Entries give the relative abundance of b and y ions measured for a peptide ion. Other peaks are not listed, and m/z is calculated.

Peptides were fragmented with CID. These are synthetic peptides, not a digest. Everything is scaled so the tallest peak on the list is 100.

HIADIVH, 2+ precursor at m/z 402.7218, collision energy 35
<156.077, 73> <y1>
<251.150, 60> <b2>
<255.145, 8> <y2>
<322.187, 2> <b3>
<325.187, 4> <b6^2>
<368.229, 17> <y3>
<437.214, 19> <b4>
<483.256, 5> <y4>
<550.298, 16> <b5>
<554.293, 100> <y5>
<649.367, 80> <b6>
<667.377, 25> <y6>

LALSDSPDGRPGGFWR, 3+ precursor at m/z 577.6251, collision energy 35
<185.128, 5> <b2>
<298.213, 4> <b3>
<360.185, 1> <y6^2>
<385.245, 3> <b4>
<466.746, 24> <y8^2>
<500.271, 3> <b5>
<506.757, 2> <b10^2>
<572.786, 1> <y10^2>
<587.304, 1> <b6>
<616.302, 22> <y11^2>
<673.815, 26> <y12^2>
<717.331, 66> <y13^2>
<719.362, 3> <y6>
<773.873, 100> <y14^2>
<799.383, 3> <b8>
<809.392, 12> <y15^2>

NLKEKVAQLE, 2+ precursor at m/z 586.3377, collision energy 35
<228.134, 17> <b2>
<261.145, 38> <y2>
<307.187, 6> <b5^2>
<344.205, 6> <y6^2>
<356.229, 17> <b3>
<389.203, 15> <y3>
<392.240, 6> <b7^2>
<408.727, 9> <y7^2>
<456.269, 28> <b8^2>
<460.240, 21> <y4>
<472.774, 98> <y8^2>
<485.272, 34> <b4>
<512.811, 81> <b9^2>
<529.316, 79> <y9^2>
<559.309, 40> <y5>
<613.367, 17> <b5>
<687.404, 36> <y6>
<712.435, 32> <b6>
<783.472, 30> <b7>
<816.446, 89> <y7>
<911.531, 43> <b8>
<944.541, 100> <y8>
<1024.615, 13> <b9>

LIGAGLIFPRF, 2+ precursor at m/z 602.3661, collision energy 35
<227.175, 10> <b2>
<284.197, 7> <b3>
<322.187, 2> <y2>
<340.200, 2> <y5^2>
<355.234, 8> <b4>
<412.255, 21> <b5>
<419.240, 48> <y3>
<425.253, 1> <y7^2>
<489.282, 18> <y9^2>
<519.827, 13> <b10^2>
<525.340, 49> <b6>
<545.824, 15> <y10^2>
<566.309, 100> <y4>
<638.424, 50> <b7>
<679.393, 76> <y5>
<785.492, 33> <b8>
<792.477, 13> <y6>
<849.498, 35> <y7>
<882.545, 2> <b9>
<920.535, 7> <y8>
<977.557, 66> <y9>

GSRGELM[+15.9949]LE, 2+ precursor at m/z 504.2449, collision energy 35
<148.060, 8> <y1>
<244.117, 2> <b5^2>
<261.145, 37> <y2>
<301.162, 3> <b3>
<358.183, 2> <b4>
<374.176, 20> <b7^2>
<408.180, 20> <y3>
<430.718, 100> <b8^2>
<487.226, 13> <b5>
<521.264, 5> <y4>
<600.310, 18> <b6>
<707.328, 3> <y6>
<747.345, 65> <b7>
<860.429, 32> <b8>

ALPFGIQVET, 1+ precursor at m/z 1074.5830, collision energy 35
<476.235, 2> <y4>
<486.271, 1> <b5>
<599.355, 9> <b6>
<646.341, 1> <y6>
<727.414, 14> <b7>
<826.482, 63> <b8>
<890.462, 100> <y8>
<955.525, 56> <b9>

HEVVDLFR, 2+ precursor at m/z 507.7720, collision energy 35
<175.119, 3> <y1>
<267.109, 43> <b2>
<322.187, 3> <y2>
<366.177, 12> <b3>
<435.271, 45> <y3>
<465.246, 5> <b4>
<550.298, 12> <y4>
<580.273, 25> <b5>
<649.367, 33> <y5>
<693.357, 3> <b6>
<748.435, 100> <y6>
<840.425, 3> <b7>
<877.478, 42> <y7>